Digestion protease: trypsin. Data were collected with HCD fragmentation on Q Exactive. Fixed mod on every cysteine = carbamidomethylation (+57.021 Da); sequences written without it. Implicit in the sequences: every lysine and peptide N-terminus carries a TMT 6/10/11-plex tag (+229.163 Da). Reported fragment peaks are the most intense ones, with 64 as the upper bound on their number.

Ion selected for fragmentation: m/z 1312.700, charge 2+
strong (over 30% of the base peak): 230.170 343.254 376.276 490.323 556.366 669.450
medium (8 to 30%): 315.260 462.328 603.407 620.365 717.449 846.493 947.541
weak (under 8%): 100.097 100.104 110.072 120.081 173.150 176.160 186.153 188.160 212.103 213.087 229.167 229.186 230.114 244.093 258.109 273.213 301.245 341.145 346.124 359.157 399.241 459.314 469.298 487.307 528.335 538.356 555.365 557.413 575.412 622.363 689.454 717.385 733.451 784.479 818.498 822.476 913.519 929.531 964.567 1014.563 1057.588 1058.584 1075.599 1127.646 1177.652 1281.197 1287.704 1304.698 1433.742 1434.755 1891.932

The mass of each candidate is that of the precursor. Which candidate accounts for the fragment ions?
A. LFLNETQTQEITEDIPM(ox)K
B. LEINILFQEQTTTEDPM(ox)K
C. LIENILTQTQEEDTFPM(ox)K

The answer is A. b and y ions that find a matching peak: 12 for A, 3 for B and 3 for C.

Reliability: almost certain
Identified fragments: imm(F) = 120.081 | internal TQ-H2O = 212.103 | internal TQ = 230.114 | tag ion = 230.170 | internal NE = 244.093 | internal QE = 258.109 | a1 = 315.260 | internal ETQ-H2O = 341.145 | b1 = 343.254 | internal TED = 346.124 | internal ETQ = 359.157 | y1 = 376.276 | y2-CH4SO = 459.314 | a2 = 462.328 | b2 = 490.323 | y3-CH4SO = 556.366 | a3 = 575.412 | b3 = 603.407 | y3 = 620.365 | y4-CH4SO = 669.450 | a4 = 689.454 | b4 = 717.449 | y4 = 733.451 | y5-CH4SO = 784.479 | a5 = 818.498 | b5 = 846.493 | y6-CH4SO = 913.519 | b6-H2O = 929.531 | b6 = 947.541 | y7-CH4SO = 1014.563 | b7-H2O = 1057.588 | b7-H2O 13C = 1058.584 | b7 = 1075.599 | y8-CH4SO = 1127.646 | b9 = 1304.698 | b10 = 1433.742 | b10 13C = 1434.755